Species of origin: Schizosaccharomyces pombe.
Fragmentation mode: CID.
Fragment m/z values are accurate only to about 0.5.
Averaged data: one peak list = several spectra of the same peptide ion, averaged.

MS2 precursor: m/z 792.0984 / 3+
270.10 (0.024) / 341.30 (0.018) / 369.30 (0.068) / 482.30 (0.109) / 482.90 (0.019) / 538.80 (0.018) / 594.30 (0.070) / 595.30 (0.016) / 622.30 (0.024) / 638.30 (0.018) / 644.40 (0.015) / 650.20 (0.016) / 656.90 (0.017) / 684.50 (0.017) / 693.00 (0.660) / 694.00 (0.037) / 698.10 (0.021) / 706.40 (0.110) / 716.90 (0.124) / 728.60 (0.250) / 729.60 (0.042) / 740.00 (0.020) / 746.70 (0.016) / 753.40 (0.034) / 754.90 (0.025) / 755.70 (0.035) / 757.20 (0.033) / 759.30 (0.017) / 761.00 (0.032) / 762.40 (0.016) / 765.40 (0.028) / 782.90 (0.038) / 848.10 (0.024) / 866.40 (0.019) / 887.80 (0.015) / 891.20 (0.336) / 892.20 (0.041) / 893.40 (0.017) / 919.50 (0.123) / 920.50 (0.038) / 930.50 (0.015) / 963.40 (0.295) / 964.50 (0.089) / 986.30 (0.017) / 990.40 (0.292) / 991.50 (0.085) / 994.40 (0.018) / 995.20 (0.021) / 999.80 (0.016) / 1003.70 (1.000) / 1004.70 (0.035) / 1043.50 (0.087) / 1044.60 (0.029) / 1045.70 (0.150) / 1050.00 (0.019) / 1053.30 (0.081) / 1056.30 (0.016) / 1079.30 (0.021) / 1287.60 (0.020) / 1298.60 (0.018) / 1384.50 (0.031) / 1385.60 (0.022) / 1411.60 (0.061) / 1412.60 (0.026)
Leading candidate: GVIVPQPEVAPPNIPLDYAWAK 0.99
Modifications: none; Chemical formula: C113H172N26O30; Calculated mass: 2373.2733 Da; Cleavages seen: 11 of 21; Protein match: Probable ATP-citrate synthase subunit 1 (SPBC1703.07, Q9P7W3); Location: 328-349
Assignments:
y18++ 1003.70
y12++ 693.00
y16++ 891.20
y8+ 963.40
b10+ 990.40
y13++ 728.60
b9+ 919.50
b14++ 706.40
y8++ 482.30
y8+ 13C 964.50
b10+ 13C 991.50
y19++ 1053.30
b6+ 594.30
b4+ 369.30
b14+ 1411.60
b9+ 13C 920.50
y6+ 753.40
y12+ 1384.50
b14+ 13C 1412.60
b15++ 754.90
b3+ 270.10
y12+ 13C 1385.60
b20++ 1079.30
y11+ 1287.60
b13+ 1298.60
b6+ 13C 595.30